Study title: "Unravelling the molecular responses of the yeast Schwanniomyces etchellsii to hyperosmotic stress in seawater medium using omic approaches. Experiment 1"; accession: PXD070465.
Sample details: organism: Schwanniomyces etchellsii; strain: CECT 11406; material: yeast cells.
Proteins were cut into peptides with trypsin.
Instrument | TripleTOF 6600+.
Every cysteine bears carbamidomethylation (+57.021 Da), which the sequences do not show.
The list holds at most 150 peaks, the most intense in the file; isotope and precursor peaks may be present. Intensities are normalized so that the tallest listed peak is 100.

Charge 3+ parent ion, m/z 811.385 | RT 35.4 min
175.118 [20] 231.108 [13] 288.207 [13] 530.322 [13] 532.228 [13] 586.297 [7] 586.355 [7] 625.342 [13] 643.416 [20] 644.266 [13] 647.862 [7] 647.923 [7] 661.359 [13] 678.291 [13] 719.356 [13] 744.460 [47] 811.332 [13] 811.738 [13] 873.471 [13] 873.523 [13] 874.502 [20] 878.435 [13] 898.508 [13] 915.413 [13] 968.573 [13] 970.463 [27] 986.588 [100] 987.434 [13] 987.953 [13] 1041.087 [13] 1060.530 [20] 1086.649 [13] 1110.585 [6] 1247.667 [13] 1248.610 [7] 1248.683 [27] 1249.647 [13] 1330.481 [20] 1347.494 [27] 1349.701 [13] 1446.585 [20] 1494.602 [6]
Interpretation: GGNTNEANEDSEEVLETIEILR
Probability correct: 0.90
Molecular formula: C99H162N28O43; Monoisotopic mass: 2431.1351 Da; Intensity explained: 43%; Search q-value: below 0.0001; Precursor neutral mass: 2431.133 Da; Order not shown by the fragments: G1-A7, N8-E13, L15-E16, E19-I20
Fragment ions:
* 986.588 = y8
* 744.460 = y6
* 1347.494 = b13
* 175.118 = y1
* 643.416 = y5
* 1330.481 = b13-NH3
* 1446.585 = b14
* 288.207 = y2
* 530.322 = y4
* 644.266 = b7
* 968.573 = y8-H2O